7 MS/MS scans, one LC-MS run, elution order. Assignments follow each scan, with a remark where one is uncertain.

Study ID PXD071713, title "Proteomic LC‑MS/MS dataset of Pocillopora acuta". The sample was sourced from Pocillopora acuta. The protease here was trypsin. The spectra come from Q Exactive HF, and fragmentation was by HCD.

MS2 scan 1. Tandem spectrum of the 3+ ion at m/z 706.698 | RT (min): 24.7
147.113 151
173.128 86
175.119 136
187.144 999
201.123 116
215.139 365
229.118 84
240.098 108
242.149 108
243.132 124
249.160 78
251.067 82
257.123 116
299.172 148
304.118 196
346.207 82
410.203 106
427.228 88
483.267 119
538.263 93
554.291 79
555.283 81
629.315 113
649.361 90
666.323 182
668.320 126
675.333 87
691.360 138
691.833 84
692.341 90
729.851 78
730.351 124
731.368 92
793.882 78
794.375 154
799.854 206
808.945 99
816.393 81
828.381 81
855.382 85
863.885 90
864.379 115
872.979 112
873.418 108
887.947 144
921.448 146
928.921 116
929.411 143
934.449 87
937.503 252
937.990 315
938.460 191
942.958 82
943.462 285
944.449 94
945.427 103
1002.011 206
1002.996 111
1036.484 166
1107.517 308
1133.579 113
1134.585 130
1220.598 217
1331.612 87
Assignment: TIQGLQQQIADTEHAHAQK via the M+1 peak 98%
Explained intensity: 47%
From protein: Rootletin-like coiled-coil domain-containing protein (pdam_00009995, A0A3M6V0K0)
Ions assigned:
y1	147.113
y3	346.207
y4	483.267
y6	691.360
y8	921.448
y9	1036.484
y10	1107.517
y11	1220.598
y16^2	887.947
b2	215.139
y12-NH3	1331.612
y12-NH3^2	666.323
y13-H2O^2	729.851
y13-NH3^2	730.351
y14-H2O^2	793.882
y14-NH3^2	794.375
y17-H2O^2	942.958
y17-NH3^2	943.462
a2	187.144
int IQ	242.149
int QQ	257.123
int IQG	299.172
int QGLQ	427.228

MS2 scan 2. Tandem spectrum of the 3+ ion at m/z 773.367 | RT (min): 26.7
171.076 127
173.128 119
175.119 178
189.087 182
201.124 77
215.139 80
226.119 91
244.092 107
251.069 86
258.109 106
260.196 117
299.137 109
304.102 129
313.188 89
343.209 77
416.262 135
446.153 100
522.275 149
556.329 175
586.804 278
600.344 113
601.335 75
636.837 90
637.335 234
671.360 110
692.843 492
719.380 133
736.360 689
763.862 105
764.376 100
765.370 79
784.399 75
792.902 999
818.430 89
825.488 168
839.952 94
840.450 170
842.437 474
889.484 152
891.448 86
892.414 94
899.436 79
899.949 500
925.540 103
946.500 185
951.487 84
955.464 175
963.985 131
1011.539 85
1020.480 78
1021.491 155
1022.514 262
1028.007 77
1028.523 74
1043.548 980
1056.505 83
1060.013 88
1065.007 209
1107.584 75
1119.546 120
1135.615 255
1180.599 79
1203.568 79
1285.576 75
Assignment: STSDQDVLSPDVSISDDGRPAR via the M+1 peak 99%
Explained intensity: 50%
Ions assigned:
y1	175.119
y3	343.209
y5	556.329
y6	671.360
y11^2	586.804
y13^2	692.843
y14^2	736.360
y15^2	792.902
y16^2	842.437
y17^2	899.949
y18^2	963.985
y19^2	1021.491
y20^2	1065.007
b2	189.087
y10-NH3	1056.505
y18-NH3^2	955.464
b2-H2O	171.076
b3-H2O	258.109
int LS-CO	173.128
int LS	201.124
int DQ	244.092
int SDQD	446.153

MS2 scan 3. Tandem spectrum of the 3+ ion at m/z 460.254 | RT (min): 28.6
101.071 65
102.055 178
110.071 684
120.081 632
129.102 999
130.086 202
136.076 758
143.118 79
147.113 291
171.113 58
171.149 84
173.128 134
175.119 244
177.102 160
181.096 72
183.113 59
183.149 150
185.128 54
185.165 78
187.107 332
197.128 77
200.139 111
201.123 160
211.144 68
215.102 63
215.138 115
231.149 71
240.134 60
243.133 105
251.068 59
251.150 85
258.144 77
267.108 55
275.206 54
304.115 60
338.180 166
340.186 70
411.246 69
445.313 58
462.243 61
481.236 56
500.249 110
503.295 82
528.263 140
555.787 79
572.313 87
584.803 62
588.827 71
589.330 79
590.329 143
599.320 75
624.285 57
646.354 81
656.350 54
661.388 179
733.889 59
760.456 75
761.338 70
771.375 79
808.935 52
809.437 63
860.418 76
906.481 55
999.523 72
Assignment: GKFQVDLSGTGLR via the M+1 peak 65%
Ions assigned:
y1	175.119
y5	503.295
y6	590.329
b6^2	338.180
y6-H2O	572.313
immonium Q	101.071
immonium F	120.081

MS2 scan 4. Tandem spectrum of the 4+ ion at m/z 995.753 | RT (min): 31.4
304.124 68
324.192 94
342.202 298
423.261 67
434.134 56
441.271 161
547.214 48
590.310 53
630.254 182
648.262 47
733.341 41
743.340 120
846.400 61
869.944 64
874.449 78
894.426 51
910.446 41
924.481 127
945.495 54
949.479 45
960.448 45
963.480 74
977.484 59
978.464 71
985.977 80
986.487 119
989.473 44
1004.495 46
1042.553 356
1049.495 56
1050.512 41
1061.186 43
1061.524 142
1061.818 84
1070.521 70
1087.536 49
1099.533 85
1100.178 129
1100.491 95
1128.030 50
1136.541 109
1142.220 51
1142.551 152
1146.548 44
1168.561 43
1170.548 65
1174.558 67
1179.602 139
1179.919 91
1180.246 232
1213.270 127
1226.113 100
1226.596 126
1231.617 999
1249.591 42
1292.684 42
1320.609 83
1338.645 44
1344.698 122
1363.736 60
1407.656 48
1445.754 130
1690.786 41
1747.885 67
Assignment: EIAVLRDGNVVHSHPVDYEPQC[Carbamidomethyl]VAIHPGQTEVAVGGK via the M+2 peak 75%; or EIAVLRDGN[Deamidated]VVHSHPVDYEPQC[Carbamidomethyl]VAIHPGQTEVAVGGK via the M+1 peak 10%
Either deamidation, or the instrument picked a heavier isotope.
From protein: Actin-interacting protein 1 (pdam_00020375, A0A3M6URS9)
Ions assigned for the leading candidate:
y10	945.495
y11	1042.553
y12	1179.602
y12^2	590.310
y13	1292.684
y14	1363.736
y18^2	924.481
y20^2	1070.521
y21^2	1128.030
y23^2	1226.113
y30^3	1061.186
y31^3	1099.533
y15-NH3	1445.754
y20-H2O^2	1061.524
y22-H2O^2	1168.561
b22-H2O^2	1249.591

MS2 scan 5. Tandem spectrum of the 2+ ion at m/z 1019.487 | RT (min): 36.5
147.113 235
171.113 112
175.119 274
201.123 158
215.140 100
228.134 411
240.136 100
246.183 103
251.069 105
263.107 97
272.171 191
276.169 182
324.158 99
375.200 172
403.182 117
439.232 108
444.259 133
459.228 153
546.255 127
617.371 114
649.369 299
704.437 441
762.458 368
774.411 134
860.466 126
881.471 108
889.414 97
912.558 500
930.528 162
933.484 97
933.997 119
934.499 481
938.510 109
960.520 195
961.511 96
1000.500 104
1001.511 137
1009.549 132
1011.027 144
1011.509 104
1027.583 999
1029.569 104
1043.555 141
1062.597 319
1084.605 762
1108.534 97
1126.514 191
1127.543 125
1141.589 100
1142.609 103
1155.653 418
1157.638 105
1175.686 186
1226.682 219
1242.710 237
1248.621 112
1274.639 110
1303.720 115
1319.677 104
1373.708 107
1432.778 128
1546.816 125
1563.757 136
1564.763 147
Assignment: VQFEC[Carbamidomethyl]M[Oxidation]AAGPPEPTFLVK via the M+1 peak 99%
Explained intensity: 34%
Ions assigned:
y1	147.113
y2	246.183
y6	704.437
y8	930.528
y9	1027.583
y10	1084.605
y11	1155.653
y12	1226.682
y13	1373.708
b2	228.134
b3	375.200
int PPE	324.158

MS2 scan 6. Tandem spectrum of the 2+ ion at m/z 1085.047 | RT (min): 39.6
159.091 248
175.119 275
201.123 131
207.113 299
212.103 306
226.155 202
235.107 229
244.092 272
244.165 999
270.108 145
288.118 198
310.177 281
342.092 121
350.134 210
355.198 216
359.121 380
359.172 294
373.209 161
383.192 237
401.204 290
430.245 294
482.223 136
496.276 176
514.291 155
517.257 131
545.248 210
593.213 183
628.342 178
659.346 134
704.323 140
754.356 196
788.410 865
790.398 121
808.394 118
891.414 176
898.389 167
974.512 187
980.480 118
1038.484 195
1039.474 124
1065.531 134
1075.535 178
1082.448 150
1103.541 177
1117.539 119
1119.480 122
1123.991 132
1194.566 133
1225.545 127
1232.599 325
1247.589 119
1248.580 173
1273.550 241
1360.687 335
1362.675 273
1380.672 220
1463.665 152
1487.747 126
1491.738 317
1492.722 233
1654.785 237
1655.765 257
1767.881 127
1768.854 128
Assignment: ETGILYMKEESVPNFWPK via the M+1 peak 99%
Explained intensity: 55%
From protein: Aminotransferase class V domain-containing protein (PMEA_00034524, A0AAU9Y284)
Ions assigned:
y2	244.165
y3	430.245
y6	788.410
y8	974.512
y9	1103.541
y10	1232.599
y11	1360.687
y12	1491.738
y13	1654.785
y14	1767.881
b3	288.118
b4	401.204
b5	514.291
b7	808.394
b9	1065.531
b10	1194.566
b12	1380.672
y2-H2O	226.155
b3-H2O	270.108
b4-H2O	383.192
b5-H2O	496.276
b6-H2O	659.346
b12-H2O	1362.675
a4	373.209
p-H2O^2	1075.535
int PN	212.103
int PNF	359.172
int PNFW	545.248
immonium W	159.091

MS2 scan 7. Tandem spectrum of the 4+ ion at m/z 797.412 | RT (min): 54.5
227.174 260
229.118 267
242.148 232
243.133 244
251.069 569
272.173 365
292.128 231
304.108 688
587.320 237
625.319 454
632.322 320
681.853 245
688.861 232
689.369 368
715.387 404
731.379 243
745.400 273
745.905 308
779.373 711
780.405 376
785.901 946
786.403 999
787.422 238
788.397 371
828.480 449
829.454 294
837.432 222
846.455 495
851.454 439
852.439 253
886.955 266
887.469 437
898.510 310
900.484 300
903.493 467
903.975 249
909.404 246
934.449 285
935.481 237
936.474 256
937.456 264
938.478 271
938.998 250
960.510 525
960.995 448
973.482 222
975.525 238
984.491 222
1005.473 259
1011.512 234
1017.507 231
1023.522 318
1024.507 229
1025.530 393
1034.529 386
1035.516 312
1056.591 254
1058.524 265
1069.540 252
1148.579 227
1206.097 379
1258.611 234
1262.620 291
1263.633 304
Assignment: AASFGLILDDISLTHLTFGKEFTEAVEMK via the M+3 peak 50%
Ions assigned:
y16^2	934.449
y18^2	1034.529
y20^2	1148.579
y21^2	1206.097
y22^2	1262.620
y25^3	936.474
y18-H2O^2	1025.530